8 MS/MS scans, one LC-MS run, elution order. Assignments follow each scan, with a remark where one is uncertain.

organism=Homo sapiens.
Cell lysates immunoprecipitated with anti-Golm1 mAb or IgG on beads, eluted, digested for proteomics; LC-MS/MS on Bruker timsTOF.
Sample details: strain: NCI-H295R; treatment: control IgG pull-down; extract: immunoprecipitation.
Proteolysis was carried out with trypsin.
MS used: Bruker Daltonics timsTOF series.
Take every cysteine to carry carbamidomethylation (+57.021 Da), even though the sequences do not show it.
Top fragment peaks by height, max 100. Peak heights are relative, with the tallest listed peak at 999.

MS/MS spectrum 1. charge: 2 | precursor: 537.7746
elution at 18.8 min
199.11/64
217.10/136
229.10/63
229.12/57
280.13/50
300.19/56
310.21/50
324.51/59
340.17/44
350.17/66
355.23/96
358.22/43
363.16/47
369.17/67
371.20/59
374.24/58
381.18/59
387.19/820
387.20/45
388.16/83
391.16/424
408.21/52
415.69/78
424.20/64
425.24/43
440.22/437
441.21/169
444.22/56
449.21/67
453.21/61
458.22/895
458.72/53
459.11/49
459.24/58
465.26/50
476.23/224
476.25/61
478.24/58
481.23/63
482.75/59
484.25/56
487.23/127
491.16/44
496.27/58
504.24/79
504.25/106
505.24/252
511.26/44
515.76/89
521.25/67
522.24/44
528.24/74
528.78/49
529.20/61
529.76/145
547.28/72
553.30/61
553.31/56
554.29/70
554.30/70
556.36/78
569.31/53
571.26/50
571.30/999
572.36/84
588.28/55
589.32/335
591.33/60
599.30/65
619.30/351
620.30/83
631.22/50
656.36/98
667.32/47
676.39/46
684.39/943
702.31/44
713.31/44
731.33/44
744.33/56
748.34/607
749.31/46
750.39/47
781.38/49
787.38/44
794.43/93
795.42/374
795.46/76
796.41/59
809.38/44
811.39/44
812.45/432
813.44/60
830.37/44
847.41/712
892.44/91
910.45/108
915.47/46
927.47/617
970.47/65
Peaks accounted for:
m/z 387.19: y(3) +E(-h2o)EK
m/z 458.22: y(4) +A
m/z 571.30: y(5) +L
m/z 684.39: y(6) +L
m/z 812.45: y(7) +Q
m/z 927.47: y(8) +D
m/z 391.16: b(3) +FDQ
m/z 504.25: b(4) +L
m/z 369.17: y(3)-H2O
m/z 440.22: y(4)-H2O
m/z 553.30: y(5)-H2O
m/z 794.43: y(7)-H2O
m/z 795.42: y(7)-NH3
m/z 910.45: y(8)-NH3
m/z 781.38: b(7)-H2O
m/z 363.16: a(3)
m/z 476.25: a(4)
m/z 528.78: precursor-H2O^2+
Call: FDQLLAE(-h2o)EK
Chance of being right: 0.50
Alternative assignments: FDQLLAEE(-h2o)K (confidence 0.40)
Too few site-determining ions to place the modification firmly.

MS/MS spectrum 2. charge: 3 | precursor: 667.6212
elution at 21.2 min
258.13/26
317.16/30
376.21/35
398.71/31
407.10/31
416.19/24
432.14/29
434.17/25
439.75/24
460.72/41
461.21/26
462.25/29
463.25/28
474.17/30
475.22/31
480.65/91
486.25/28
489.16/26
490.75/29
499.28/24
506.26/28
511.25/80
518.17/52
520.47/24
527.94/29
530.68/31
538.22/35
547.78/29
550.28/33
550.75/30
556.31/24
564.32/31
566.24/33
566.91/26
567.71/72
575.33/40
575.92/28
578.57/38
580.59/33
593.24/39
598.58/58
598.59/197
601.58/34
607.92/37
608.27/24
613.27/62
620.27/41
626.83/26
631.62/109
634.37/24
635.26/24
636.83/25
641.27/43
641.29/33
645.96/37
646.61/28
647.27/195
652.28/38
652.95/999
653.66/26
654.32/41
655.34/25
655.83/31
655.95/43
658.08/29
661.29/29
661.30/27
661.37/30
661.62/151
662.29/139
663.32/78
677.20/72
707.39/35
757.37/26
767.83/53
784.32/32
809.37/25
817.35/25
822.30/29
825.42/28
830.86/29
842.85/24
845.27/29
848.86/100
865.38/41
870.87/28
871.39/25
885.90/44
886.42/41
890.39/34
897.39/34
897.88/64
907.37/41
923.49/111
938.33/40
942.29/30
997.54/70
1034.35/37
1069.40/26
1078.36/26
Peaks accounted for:
m/z 538.22: y(4)
m/z 677.20: y(5) +D(al)
m/z 432.14: y(6)^2+ +W
m/z 489.16: y(7)^2+ +N
m/z 1078.36: y(8) +T
m/z 870.87: y(14)^2+
m/z 613.27: y(15)^3+ +P
m/z 923.49: b(8)
m/z 462.25: b(8)^2+
m/z 845.27: y(6)-H2O
m/z 480.65: y(7)-NH3^2+
m/z 530.68: y(8)-H2O^2+
m/z 654.32: b(11)-NH3^2+
m/z 661.62: precursor-H2O^3+
Call: YPIEHGIITNWDDM(ox)EK plus an aluminium ion in place of three protons (+23.958 Da), site not determined
Chance of being right: 0.30

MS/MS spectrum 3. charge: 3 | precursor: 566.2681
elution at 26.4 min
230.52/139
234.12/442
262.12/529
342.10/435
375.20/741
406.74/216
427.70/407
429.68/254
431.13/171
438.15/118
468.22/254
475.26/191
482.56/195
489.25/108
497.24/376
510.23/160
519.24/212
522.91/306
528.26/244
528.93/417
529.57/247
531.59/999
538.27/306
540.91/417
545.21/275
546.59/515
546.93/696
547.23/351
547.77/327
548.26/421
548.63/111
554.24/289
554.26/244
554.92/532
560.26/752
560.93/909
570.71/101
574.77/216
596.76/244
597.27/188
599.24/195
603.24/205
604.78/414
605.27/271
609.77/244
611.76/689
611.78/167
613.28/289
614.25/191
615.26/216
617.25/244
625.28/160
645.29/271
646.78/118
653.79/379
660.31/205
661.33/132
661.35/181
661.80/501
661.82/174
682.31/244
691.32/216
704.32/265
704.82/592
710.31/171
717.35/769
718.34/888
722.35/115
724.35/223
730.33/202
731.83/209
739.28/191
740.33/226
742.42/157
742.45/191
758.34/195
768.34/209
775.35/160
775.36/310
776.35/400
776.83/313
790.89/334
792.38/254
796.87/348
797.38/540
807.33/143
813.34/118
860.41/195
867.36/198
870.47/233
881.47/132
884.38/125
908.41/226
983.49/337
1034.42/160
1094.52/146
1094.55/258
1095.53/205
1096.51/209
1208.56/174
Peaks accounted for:
m/z 475.26: y(4)
m/z 614.25: y(5) +D(al)
m/z 813.34: y(7) +QA
m/z 884.38: y(8) +A
m/z 1094.52: y(10) +PL
m/z 547.77: y(10)^2+
m/z 1208.56: y(11) +N
m/z 604.78: y(11)^2+
m/z 661.80: y(12)^2+ +N
m/z 718.34: y(13)^2+ +I
m/z 262.12: b(2) +NF
m/z 375.20: b(3) +I
m/z 489.25: b(4) +N
m/z 867.36: y(8)-NH3
m/z 234.12: a(2)
m/z 560.26: precursor-H2O^3+
Call: NFINNPLAQADWAAK plus an aluminium ion in place of three protons (+23.958 Da), site not determined
Chance of being right: 0.90

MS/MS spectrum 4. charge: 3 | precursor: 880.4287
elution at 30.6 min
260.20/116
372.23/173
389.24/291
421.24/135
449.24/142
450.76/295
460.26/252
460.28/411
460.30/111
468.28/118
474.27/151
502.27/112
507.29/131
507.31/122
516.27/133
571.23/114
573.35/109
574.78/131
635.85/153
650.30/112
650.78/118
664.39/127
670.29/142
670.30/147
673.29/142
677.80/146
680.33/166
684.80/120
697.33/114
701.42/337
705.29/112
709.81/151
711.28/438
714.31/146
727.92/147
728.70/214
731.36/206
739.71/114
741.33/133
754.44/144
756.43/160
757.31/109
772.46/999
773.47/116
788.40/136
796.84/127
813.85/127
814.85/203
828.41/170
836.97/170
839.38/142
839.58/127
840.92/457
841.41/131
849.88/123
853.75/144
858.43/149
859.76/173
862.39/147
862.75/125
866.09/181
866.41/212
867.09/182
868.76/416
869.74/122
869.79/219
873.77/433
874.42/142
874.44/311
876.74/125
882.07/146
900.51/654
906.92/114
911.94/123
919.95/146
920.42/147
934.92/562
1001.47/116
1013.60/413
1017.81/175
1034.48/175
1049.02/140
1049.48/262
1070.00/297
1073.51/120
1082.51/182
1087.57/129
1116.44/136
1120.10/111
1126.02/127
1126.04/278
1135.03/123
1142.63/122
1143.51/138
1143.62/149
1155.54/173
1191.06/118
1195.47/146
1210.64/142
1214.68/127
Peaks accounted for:
m/z 260.20: y(2) +LK
m/z 389.24: y(3) +E
m/z 460.28: y(4) +A
m/z 573.35: y(5) +I
m/z 701.42: y(6) +Q
m/z 772.46: y(7) +A
m/z 900.51: y(8) +Q
m/z 450.76: y(8)^2+
m/z 1013.60: y(9) +L
m/z 507.31: y(9)^2+
m/z 1142.63: y(10) +E
m/z 727.92: y(13)^2+ +QIA
m/z 840.92: y(15)^2+ +SD(al)
m/z 1049.02: y(19)^2+
m/z 1135.03: y(21)^2+ +GD
m/z 731.36: b(7)
m/z 813.85: b(15)^2+
m/z 1126.04: b(21)^2+
m/z 754.44: y(7)-H2O
m/z 788.40: y(14)-H2O^2+
m/z 1191.06: y(22)-NH3^2+
m/z 705.29: b(13)-NH3^2+
m/z 874.44: precursor-H2O^3+
m/z 1143.62: y(10) isotope
Call: KLEGDSTDLSDQIAELQAQIAELK, carrying an aluminium ion in place of three protons (+23.958 Da) at an undetermined site
Chance of being right: 0.90

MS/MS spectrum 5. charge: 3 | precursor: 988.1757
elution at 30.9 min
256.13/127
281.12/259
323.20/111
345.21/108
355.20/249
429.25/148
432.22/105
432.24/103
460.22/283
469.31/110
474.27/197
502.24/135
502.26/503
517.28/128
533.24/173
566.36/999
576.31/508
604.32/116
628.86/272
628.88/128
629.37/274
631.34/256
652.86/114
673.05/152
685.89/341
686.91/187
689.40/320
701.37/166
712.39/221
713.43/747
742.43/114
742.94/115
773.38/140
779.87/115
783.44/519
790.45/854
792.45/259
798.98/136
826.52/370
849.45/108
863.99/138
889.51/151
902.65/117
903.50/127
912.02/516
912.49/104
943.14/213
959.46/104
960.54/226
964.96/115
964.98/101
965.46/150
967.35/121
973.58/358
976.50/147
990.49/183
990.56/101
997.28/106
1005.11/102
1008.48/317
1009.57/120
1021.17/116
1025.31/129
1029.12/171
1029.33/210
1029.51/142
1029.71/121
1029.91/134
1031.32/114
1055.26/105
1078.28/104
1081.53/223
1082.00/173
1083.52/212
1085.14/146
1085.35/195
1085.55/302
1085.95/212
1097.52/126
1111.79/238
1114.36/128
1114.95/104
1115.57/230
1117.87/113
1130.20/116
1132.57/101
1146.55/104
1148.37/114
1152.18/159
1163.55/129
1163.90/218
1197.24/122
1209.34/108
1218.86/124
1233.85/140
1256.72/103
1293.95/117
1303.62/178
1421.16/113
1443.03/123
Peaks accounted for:
m/z 469.31: y(4)
m/z 566.36: y(5) +P
m/z 713.43: y(6) +F
m/z 826.52: y(7) +I
m/z 973.58: y(8) +F
m/z 1256.72: y(11) +PSV
m/z 628.88: y(11)^2+
m/z 685.89: y(13)^2+ +GG
m/z 742.43: y(14)^2+ +L
m/z 798.98: y(15)^2+ +L
m/z 912.02: y(17)^2+ +PE
m/z 903.50: y(17)-NH3^2+
m/z 742.94: y(14)^2+ isotope
Call: CPTCHKCPVPELLGGPSVFIFPPKPK
Chance of being right: 0.90
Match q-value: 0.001

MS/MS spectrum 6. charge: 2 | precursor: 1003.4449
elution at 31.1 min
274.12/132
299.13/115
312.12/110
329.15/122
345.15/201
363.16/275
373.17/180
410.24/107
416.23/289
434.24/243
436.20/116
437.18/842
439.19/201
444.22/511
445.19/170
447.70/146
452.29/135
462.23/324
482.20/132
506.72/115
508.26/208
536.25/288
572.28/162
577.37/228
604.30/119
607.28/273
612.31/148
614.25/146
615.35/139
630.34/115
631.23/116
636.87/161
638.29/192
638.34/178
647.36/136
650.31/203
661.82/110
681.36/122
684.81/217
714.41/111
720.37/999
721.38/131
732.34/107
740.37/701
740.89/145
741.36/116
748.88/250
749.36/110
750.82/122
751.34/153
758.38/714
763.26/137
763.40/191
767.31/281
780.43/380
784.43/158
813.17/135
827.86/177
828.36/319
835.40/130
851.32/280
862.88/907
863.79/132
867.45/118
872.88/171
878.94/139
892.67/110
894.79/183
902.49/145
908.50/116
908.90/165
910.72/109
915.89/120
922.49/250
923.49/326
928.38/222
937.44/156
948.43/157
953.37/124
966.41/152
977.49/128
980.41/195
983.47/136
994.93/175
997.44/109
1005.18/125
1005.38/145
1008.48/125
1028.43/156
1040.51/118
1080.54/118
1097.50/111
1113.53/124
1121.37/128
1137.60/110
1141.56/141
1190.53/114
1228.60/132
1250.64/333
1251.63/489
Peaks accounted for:
m/z 436.20: y(5)
m/z 638.29: y(7) +MA
m/z 767.31: y(8) +E
m/z 274.12: b(2) +LC
m/z 437.18: b(3) +Y
m/z 536.25: b(4) +V
m/z 607.28: b(5) +A
m/z 720.37: b(6) +L
m/z 835.40: b(7) +D
m/z 508.26: a(4)
m/z 994.93: precursor-NH3^2+
Call: LCYVALDFEQEMATAASS
Chance of being right: 0.99
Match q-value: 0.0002

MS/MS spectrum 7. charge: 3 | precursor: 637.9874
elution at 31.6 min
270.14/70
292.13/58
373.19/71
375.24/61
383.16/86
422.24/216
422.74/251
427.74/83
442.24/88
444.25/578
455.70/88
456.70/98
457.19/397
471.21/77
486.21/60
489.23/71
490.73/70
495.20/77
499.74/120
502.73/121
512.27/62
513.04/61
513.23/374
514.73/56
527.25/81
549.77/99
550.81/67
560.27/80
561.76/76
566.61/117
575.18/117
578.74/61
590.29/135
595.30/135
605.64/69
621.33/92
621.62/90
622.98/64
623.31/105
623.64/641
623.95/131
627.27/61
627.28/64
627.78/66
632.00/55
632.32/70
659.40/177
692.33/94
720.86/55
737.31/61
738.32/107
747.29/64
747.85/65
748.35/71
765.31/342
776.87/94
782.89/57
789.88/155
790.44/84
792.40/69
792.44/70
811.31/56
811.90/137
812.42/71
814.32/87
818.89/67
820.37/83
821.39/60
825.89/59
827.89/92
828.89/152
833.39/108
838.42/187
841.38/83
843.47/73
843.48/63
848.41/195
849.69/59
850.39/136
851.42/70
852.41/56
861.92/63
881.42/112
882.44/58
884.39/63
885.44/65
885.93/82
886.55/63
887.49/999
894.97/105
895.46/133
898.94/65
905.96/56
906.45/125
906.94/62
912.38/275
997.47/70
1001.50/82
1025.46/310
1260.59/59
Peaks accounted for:
m/z 659.40: y(6)
m/z 790.44: y(7) +M
m/z 887.49: y(8) +P
m/z 444.25: y(8)^2+
m/z 850.39: y(14)^2+
m/z 906.94: y(15)^2+ +L
m/z 765.31: b(6)
m/z 383.16: b(6)^2+
m/z 912.38: b(7) +F
m/z 456.70: b(7)^2+
m/z 1025.46: b(8) +L
m/z 513.23: b(8)^2+
m/z 561.76: b(9)^2+ +P
m/z 627.28: b(10)^2+ +M
m/z 747.85: b(12)^2+ +LQ
m/z 841.38: y(14)-H2O^2+
m/z 747.29: b(6)-H2O
m/z 737.31: a(6)
m/z 632.32: precursor-NH3^3+
m/z 373.19: int(MLQ)
m/z 527.25: int(EHFL)
m/z 627.78: b(10)^2+ isotope
Call: VLDFEHFLPMLQTVAK + an aluminium ion in place of three protons (+23.958 Da) (site open)
Chance of being right: 0.90

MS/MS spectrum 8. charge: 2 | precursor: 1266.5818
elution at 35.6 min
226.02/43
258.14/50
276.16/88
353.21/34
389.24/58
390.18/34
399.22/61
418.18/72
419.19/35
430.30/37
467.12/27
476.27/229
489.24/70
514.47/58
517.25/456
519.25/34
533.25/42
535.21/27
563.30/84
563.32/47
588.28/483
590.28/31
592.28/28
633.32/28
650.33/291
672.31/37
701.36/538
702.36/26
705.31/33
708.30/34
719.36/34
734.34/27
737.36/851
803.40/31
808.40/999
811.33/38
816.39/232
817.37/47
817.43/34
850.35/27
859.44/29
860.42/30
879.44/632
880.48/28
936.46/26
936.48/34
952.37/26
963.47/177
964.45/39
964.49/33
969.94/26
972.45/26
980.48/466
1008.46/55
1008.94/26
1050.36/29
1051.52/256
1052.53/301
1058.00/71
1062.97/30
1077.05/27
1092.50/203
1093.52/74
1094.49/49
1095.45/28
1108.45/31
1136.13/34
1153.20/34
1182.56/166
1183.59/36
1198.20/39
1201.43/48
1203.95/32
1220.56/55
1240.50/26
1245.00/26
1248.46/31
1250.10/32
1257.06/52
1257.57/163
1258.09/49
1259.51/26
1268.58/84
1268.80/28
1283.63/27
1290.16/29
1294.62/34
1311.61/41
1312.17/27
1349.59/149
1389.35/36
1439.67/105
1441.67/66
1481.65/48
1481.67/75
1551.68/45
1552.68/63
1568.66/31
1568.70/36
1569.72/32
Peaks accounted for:
m/z 276.16: y(2) +EK
m/z 389.24: y(3) +L
m/z 476.27: y(4) +S
m/z 563.30: y(5) +S
m/z 650.33: y(6) +S
m/z 737.36: y(7) +S
m/z 808.40: y(8) +A
m/z 879.44: y(9) +A
m/z 980.48: y(10) +T
m/z 1051.52: y(11) +A
m/z 1182.56: y(12) +M
m/z 1311.61: y(13) +E
m/z 1439.67: y(14) +Q
m/z 1568.70: y(15) +E
m/z 964.45: b(8)
m/z 1093.52: b(9) +E
m/z 1481.65: b(12) +QEM
m/z 1552.68: b(13) +A
m/z 258.14: y(2)-H2O
m/z 719.36: y(7)-H2O
m/z 963.47: y(10)-NH3
m/z 1551.68: y(15)-NH3
m/z 702.36: b(6)-H2O
m/z 936.46: a(8)
m/z 1257.57: precursor-H2O^2+
m/z 1052.53: y(11) isotope
Call: LCYVALD(-h2o)FEQEMATAASSSSLEK
Chance of being right: 0.55